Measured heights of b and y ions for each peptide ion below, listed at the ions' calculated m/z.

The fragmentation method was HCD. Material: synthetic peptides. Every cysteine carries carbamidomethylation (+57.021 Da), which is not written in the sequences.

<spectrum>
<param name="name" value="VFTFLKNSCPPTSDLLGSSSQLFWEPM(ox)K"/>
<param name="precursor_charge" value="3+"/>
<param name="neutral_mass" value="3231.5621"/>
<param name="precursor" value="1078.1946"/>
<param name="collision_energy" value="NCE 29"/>
<mass_to_charge>147.113 247.144 294.148 348.192 391.201 495.260 520.244 608.344 646.329 706.323 736.439 797.882 850.482 853.391 937.514 939.477 966.475 1068.520 1070.025 1094.534 1097.545 1181.566 1190.596 1268.598 1291.650 1355.630 1392.698 1412.651 1525.736</mass_to_charge>
<y>4 14 7 10 100 5 25 8 2 18 3 7 6 21 6 4 9 11 7 4 36 8 2 7 4 7 3 26 6</y>
<annotation>"y1" "b2" "y2" "b3" "y3" "b4" "y4" "b5" "b11++" "y5" "b6" "b14++" "b7" "y6" "b8" "b17++" "y7" "y19++" "b20++" "y8" "b9" "y9" "b22++" "y10" "b11" "y11" "b12" "y12" "y13"</annotation>
</spectrum>

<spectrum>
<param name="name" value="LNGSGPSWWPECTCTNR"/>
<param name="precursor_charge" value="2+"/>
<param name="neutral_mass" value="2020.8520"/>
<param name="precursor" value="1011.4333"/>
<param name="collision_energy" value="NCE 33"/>
<mass_to_charge>175.119 228.134 519.211 550.240 612.250 651.288 799.373 811.319 940.361 1037.414 1223.493 1409.573 1496.604 1593.657</mass_to_charge>
<y>2 2 1 4 1 5 1 8 2 100 33 6 2 4</y>
<annotation>"y1" "b2" "y8++" "y4" "y9++" "y5" "b8" "y6" "y7" "y8" "y9" "y10" "y11" "y12"</annotation>
</spectrum>

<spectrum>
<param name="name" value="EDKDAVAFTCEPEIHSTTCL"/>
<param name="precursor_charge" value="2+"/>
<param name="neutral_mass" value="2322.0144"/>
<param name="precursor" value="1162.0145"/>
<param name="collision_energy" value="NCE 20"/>
<mass_to_charge>292.133 488.199 559.236 581.260 658.304 718.319 729.341 831.403 876.410 960.445 977.457 1016.452 1057.498 1097.493 1186.541 1266.531 1346.572 1447.619 1492.626 1594.688 1665.725</mass_to_charge>
<y>16 39 26 31 76 65 44 32 58 26 25 36 100 70 25 40 13 42 12 28 24</y>
<annotation>"y2" "b4" "b5" "y5" "b6" "y6" "b7" "y7" "b8" "y8" "b9" "b18++" "y9" "y19++" "y10" "b11" "y11" "y12" "b13" "y13" "y14"</annotation>
</spectrum>

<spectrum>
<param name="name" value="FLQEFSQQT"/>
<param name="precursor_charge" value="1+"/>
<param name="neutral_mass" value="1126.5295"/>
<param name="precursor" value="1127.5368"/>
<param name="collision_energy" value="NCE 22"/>
<mass_to_charge>248.124 261.160 376.183 389.218 463.215 518.261 610.283 665.329 739.326 752.361 867.384 880.420 980.468 1008.479</mass_to_charge>
<y>5 1 10 9 9 24 23 55 17 29 22 57 5 100</y>
<annotation>"y2" "b2" "y3" "b3" "y4" "b4" "y5" "b5" "y6" "b6" "y7" "b7" "y8" "b8"</annotation>
</spectrum>